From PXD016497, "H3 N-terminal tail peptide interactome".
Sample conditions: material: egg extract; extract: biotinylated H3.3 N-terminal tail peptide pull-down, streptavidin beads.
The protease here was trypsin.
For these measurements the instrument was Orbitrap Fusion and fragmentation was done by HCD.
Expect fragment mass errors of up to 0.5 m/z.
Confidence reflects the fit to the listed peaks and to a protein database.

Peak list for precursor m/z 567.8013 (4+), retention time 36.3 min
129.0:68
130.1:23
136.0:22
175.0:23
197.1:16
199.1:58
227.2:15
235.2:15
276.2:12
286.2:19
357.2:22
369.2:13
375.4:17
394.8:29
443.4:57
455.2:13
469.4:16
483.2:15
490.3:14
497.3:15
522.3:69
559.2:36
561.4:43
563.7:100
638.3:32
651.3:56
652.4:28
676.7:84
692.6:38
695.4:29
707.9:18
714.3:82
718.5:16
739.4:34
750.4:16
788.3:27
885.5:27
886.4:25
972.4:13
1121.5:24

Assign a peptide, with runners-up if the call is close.
1. KLDLHRDFTVASPHEFVTR: firm

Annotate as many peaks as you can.
* 175.0 = y1
* 276.2 = y2
* 522.3 = y4
* 651.3 = y5
* 788.3 = y6
* 394.8 = y6^2+
* 885.5 = y7
* 443.4 = y7^2+
* 972.4 = y8
* 638.3 = y16^3+
* 676.7 = y17^3+
* 714.3 = y18^3+
* 563.7 = b9^2+
* 692.6 = b12^2+
* 357.2 = b3 or y3-H2O
* 652.4 = y5 isotope

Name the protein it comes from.
acetyl-CoA carboxylase (LOC108715603, A0A1L8HZX3), residues 195 to 213.

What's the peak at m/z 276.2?
Peak at m/z 276.2, assigned y2: the last 2 residues (TR), charge 1+.

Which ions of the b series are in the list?
b9 and b12.